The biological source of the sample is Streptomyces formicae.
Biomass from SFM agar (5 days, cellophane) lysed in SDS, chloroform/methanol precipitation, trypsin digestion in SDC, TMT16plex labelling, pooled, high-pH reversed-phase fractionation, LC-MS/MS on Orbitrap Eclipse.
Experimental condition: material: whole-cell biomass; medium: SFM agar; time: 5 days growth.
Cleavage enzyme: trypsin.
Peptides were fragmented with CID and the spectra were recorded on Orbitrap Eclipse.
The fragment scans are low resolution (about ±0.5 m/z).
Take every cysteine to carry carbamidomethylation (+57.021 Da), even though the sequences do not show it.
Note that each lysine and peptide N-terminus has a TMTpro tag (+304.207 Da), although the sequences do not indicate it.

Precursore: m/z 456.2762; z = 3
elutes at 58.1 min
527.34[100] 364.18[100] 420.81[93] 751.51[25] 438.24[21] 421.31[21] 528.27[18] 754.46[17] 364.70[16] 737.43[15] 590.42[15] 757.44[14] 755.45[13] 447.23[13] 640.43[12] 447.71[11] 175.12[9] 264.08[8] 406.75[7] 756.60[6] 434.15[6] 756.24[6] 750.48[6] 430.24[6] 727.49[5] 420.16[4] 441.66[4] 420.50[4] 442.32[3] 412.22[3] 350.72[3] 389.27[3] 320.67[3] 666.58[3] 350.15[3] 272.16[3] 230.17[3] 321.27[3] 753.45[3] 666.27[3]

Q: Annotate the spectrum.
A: y1 (175.12), y2 (272.16), y6 2+ (320.67), b4 2+ (364.18), y7 2+ (389.27), b5 2+ (420.81), y4 (430.24), y5 (527.34), y5 isotope (528.27), b3 (590.42), y6 (640.43), b4 (727.49)

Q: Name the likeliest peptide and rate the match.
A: LTAHLPSAPR - 0.99

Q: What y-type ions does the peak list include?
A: y1, y2, y4, y5, y6 and y7.